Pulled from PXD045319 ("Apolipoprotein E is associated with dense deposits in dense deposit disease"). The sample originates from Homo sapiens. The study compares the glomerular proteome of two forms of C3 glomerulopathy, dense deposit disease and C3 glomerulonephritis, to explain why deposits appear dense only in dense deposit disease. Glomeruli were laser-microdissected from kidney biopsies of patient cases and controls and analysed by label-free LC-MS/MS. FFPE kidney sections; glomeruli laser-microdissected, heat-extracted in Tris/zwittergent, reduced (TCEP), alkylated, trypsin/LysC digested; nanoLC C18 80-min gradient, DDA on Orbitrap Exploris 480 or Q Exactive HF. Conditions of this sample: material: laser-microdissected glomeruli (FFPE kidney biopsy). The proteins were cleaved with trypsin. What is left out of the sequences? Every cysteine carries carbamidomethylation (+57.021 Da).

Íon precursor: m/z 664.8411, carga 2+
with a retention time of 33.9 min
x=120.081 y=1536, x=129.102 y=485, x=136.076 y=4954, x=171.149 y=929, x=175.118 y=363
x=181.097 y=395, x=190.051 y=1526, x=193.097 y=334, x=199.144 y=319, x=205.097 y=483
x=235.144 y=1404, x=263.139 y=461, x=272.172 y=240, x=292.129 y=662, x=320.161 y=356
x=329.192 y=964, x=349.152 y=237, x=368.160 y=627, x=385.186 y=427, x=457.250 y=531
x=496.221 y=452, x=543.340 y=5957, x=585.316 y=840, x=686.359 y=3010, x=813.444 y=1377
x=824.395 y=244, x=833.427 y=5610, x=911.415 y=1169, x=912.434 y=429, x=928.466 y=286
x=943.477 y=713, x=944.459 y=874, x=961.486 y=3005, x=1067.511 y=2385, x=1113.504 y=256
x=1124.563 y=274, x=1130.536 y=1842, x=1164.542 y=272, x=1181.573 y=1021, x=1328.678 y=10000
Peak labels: prec at 1328.678; imm. Y at 136.076; imm. F at 120.081; y3 at 329.192; b3 at 368.160; y4 at 457.250; b2 at 205.097; b4 at 496.221; y1 at 175.118; y2 at 272.172
Suggested sequence: FGYQFTKQGPR (prob. 0.99)
Modified residues: none
Chemical formula: C62H89N17O16
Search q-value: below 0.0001
Protein's organism: Homo sapiens
Measured neutral mass: 1327.668 Da
Residues whose order the peaks leave open: F1-G2, F5-K7